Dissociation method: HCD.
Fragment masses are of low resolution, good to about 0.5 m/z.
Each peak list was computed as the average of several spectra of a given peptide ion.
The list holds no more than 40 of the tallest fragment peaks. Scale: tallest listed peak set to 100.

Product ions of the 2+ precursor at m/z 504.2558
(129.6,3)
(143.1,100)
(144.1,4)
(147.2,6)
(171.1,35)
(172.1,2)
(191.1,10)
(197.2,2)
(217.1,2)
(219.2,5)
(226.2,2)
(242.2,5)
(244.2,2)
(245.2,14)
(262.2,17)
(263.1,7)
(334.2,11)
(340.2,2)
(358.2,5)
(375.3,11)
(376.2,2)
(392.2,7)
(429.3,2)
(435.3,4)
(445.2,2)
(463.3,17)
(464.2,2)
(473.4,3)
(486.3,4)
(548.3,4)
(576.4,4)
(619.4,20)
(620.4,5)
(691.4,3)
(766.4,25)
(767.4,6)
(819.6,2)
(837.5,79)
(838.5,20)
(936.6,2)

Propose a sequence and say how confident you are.
AVAFDEIDK (very high, 99%)

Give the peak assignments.
143.1 is a2 | 147.2 is y1 | 171.1 is b2 | 242.2 is b3 | 244.2 is y2-H2O | 245.2 is y2-NH3 | 262.2 is y2 | 358.2 is y3-NH3 | 375.3 is y3 | 376.2 is y3+i | 619.4 is y5 | 620.4 is y5+i | 766.4 is y6 | 767.4 is y6+i | 837.5 is y7 | 838.5 is y7+i